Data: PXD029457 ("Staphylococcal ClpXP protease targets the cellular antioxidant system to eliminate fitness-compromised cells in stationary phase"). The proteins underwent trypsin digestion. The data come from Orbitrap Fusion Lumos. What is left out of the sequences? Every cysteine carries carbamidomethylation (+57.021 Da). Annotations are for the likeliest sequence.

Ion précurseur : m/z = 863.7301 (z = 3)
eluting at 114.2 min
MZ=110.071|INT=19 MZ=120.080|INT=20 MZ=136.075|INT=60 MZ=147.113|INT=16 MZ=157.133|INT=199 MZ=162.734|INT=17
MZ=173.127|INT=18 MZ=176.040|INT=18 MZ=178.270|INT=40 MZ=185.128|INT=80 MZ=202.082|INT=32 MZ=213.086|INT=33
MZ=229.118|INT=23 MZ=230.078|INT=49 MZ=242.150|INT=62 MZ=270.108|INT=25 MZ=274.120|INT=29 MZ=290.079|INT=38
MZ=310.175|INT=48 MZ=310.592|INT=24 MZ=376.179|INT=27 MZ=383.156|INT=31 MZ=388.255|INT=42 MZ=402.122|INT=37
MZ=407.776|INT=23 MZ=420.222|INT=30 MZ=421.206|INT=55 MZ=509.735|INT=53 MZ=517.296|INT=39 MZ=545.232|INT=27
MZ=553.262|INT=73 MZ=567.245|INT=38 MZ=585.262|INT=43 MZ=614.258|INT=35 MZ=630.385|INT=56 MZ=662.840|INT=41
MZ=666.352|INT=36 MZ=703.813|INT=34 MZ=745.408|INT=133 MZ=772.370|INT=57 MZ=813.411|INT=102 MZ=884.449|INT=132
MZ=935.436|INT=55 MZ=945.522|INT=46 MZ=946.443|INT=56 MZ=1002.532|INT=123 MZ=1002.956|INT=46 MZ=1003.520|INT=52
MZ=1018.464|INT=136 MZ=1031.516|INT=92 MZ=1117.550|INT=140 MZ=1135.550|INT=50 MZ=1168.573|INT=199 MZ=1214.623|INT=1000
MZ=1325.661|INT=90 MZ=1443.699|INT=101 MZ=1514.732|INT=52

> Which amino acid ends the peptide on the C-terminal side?
The residue is lysine (K).

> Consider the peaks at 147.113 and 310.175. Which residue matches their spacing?
The gap comes to 163.062. The residue that fits is tyrosine (Y), residue mass 163.063.

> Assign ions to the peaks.
147.113	y1 +K
310.175	y2 +Y
553.262	y4 +DQ
813.411	y6 +FL
884.449	y7 +A
1031.516	y8 +F
1168.573	y9 +H
1443.699	y11 +FQ
1514.732	y12 +A
185.128	b2 +AL
420.222	y3-H2O
421.206	y3-NH3
157.133	a2
402.122	int. NDGD
110.071	immonium H
120.080	immonium F
136.075	immonium Y

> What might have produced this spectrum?
  ALNDGDIDM(ox)NAFQHFAFLDQYK: high, 99%